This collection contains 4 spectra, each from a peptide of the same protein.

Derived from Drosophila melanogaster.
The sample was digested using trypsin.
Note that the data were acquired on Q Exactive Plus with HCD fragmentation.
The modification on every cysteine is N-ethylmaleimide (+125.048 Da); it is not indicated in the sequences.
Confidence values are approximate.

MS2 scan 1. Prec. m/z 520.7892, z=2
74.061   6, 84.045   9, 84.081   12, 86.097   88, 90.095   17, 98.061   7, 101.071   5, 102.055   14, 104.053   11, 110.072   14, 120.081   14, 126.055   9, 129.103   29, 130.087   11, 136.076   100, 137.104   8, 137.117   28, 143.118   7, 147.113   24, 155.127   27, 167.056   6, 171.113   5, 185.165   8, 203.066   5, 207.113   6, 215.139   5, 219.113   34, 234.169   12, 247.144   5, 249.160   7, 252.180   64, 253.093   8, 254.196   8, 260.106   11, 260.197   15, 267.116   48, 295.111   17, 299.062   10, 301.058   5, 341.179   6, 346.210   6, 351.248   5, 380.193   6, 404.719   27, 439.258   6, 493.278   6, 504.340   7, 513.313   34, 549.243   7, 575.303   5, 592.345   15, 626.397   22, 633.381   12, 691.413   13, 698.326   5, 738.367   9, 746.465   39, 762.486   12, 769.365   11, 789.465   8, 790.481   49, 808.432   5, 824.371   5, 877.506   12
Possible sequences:
1. YMIEHLVK[Label:13C(6)15N(2)] | 99%
Annotation: imm. Y = 136.076, imm. L/I = 86.097, a2 = 267.116, y6 = 746.465, y1-H2O = 137.117, y1 = 155.127, b2 = 295.111, imm. E = 102.055, imm. H = 110.072, y7 = 877.506, y5 = 633.381, imm. M = 104.053, b6-H2O = 769.365, imm. E-H2O = 84.045, y2 = 254.196, y4 = 504.340, internal-IEHL = 493.278, internal-IEH = 380.193, y7²⁺ = 439.258

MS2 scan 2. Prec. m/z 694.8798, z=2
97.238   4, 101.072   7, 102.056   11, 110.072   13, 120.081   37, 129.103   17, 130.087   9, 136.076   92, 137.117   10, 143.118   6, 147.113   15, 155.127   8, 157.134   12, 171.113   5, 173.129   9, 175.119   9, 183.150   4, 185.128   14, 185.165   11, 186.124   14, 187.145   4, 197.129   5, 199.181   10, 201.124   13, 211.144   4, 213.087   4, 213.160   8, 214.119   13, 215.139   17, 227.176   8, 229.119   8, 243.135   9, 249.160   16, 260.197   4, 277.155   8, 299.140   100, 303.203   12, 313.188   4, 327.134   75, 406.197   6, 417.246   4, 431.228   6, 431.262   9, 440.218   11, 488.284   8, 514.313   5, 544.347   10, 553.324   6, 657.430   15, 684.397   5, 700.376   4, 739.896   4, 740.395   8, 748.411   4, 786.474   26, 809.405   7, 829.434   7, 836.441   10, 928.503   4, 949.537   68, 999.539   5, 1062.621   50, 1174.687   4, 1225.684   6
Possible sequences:
1. YYIYQ[Deamidated]IIQGVK | 99%
Annotation: a2 = 299.140, imm. Y = 136.076, b2 = 327.134, y8 = 949.537, y9 = 1062.621, y7 = 786.474, y1-H2O = 129.103, internal-Q[Deamidated]I-CO = 215.139, internal-YI-CO = 249.160, y6 = 657.430, y1 = 147.113, y3 = 303.203, b3 = 440.218, internal-II-CO = 199.181, y5 = 544.347, y1-NH3 = 130.087, internal-Q[Deamidated]I = 243.135, y4 = 431.262, internal-YI = 277.155, internal-II = 227.176, imm. Q = 101.072, internal-IYQ[Deamidated] = 406.197, y10 = 1225.684

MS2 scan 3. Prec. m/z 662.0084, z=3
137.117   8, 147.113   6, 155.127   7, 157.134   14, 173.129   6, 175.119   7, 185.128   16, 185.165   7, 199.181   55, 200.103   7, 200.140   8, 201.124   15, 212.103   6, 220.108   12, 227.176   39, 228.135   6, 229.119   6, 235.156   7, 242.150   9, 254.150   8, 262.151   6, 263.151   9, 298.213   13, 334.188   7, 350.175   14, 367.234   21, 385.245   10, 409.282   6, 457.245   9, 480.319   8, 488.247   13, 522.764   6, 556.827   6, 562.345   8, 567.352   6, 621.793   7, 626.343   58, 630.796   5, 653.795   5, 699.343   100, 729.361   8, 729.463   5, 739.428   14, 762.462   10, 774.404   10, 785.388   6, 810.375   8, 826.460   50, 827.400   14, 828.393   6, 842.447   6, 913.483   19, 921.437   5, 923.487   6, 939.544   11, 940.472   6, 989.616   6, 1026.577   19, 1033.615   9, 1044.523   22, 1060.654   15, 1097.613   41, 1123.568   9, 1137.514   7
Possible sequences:
1. KPAADM[Oxidation]VIAMLQPNPESR | 98%
Annotation: y6 = 699.343, b10 = 1044.523, b9 = 913.483, y6²⁺ = 350.175, y7 = 827.400, y4 = 488.247, b9²⁺ = 457.245, y7-NH3 = 810.375, b7 = 729.361, y1 = 175.119, y2 = 262.151, b10²⁺ = 522.764, b8 = 842.447

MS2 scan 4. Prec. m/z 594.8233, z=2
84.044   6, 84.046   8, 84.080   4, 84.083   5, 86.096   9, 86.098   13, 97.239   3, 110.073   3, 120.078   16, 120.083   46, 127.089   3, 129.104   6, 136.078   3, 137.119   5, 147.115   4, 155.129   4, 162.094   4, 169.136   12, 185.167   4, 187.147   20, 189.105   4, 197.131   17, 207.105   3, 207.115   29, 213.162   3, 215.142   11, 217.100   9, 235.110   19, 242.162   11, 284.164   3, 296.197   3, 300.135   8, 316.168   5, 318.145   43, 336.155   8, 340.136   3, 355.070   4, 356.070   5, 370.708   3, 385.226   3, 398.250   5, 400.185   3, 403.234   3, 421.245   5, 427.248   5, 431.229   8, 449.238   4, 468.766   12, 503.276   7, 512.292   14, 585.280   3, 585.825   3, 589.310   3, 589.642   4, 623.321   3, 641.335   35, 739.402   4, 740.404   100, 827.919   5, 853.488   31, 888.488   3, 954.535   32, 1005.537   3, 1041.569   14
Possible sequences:
1. FSTIVENGVSK[Label:13C(6)15N(2)] | 99%
Annotation: y7 = 740.404, imm. F = 120.083, b3-H2O = 318.145, y6 = 641.335, y9 = 954.535, y8 = 853.488, a2 = 207.115, b2 = 235.110, y5 = 512.292, y10 = 1041.569, y9-H2O²⁺ = 468.766, y2 = 242.162, imm. L/I = 86.096, b2-H2O = 217.100, b4-H2O = 431.229, b3 = 336.155, imm. E-H2O = 84.044, a4 = 421.245, y8²⁺ = 427.248, y4 = 398.250, y1 = 155.129, b4 = 449.238, y6-H2O = 623.321, y7²⁺ = 370.708, internal-VENG = 400.185

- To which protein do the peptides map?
  Serine/threonine-protein kinase polo (polo, P52304).

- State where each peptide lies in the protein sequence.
  YYIYQIIQGVK (127-137), KPAADMVIAMLQPNPESR (248-265), YMIEHLVK (466-473), FSTIVENGVSK (544-554).

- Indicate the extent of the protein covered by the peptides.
  Coverage = 48/576 residues = 8%.